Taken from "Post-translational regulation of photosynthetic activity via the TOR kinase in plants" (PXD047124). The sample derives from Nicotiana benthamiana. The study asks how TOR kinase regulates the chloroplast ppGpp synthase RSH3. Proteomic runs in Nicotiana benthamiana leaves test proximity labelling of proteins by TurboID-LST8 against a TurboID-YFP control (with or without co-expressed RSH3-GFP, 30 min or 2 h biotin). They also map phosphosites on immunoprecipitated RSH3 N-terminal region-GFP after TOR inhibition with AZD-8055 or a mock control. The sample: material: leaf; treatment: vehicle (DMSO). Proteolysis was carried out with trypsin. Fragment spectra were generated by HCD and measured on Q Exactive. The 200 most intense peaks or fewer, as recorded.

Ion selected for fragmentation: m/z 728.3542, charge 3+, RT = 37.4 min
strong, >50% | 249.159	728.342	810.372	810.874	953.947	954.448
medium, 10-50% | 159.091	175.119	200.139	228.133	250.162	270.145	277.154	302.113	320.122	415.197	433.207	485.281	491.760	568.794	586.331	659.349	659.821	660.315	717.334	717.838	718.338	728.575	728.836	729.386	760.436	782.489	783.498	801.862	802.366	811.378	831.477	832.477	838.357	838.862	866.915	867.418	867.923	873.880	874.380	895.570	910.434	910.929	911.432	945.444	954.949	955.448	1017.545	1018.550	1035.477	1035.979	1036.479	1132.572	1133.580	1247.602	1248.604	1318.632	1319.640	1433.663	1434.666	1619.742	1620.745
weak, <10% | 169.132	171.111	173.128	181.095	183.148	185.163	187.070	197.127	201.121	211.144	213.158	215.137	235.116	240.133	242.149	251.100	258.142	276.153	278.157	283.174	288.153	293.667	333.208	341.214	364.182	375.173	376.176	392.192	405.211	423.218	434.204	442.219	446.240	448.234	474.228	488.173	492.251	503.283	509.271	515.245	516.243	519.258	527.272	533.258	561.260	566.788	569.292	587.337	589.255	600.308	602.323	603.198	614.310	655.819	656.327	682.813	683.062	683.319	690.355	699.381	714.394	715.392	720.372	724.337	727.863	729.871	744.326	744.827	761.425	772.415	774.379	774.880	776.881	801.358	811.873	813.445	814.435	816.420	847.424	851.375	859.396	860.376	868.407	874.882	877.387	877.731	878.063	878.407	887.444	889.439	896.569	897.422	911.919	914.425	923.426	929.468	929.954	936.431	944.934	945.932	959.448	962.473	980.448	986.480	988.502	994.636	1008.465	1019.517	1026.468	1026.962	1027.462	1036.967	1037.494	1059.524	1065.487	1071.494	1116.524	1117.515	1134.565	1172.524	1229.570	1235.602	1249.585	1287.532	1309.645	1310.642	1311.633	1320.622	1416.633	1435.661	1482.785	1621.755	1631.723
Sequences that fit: {"IYSSLWDADDWATRGGLEK": "99%"}
Elemental formula: C98H143N25O32
Calculated mass: 2182.0331 Da
Mass error: +3.5 ppm
Bond coverage: 13 of 18
Measured neutral mass: 2182.041 Da
Matched peaks: a2 249.16 | y17^2 953.95 | y17^2 isotope 954.45 | y14^2 810.37 | y14^2 isotope 810.87 | y13 1433.66 | W immonium 159.09 | y17^2 2nd isotope 954.95 | b2 277.15 | y18^2 isotope 1035.98 | y13^2 717.33 | y16^2 910.43 | y9 1017.55 | y12 1318.63 | y13 isotope 1434.67 | y14^2 2nd isotope 811.38 | y18^2 1035.48 | y16^2 isotope 910.93 | y13^2 isotope 717.84 | y15^2 866.92 | y12^2 659.82 | y10 1132.57 | y15^2 isotope 867.42 | y17^2 3rd isotope 955.45 | y11 1247.60 | internal SSL-18 270.15 | y12 isotope 1319.64 | y9 isotope 1018.55 | y10 isotope 1133.58 | y14 1619.74 | y11 isotope 1248.60 | y18^2 2nd isotope 1036.48 | a2 isotope 250.16 | b17-18^2 945.44 | y7 760.44 | y14-17^2 801.86 | y16^2 2nd isotope 911.43 | y13^2 2nd isotope 718.34 | internal LWD 415.20 | internal GGL 228.13 | b4-18 433.21 | internal WD 302.11 | y14 isotope 1620.75 | y14-17^2 isotope 802.37 | y15^2 2nd isotope 867.92 | internal SL 201.12 | internal SL-28 173.13 | y2-18 258.14 | y8-18 813.45 | y13 2nd isotope 1435.66 | y5 503.28 | y17-18^2 944.93 | b2 isotope 278.16 | y8-17 814.44 | internal YS 251.10 | b3 364.18 | y2 276.15 | y18-18^2 isotope 1026.96 | y18-18^2 1026.47 | internal SSL 288.15 | y14^2 3rd isotope 811.87 | internal WDAD 488.17 | y9^2 509.27 | internal GL 171.11 | y18-18^2 2nd isotope 1027.46 | y13-17 1416.63 | y10^2 566.79 | y14 2nd isotope 1621.76 | internal DA 187.07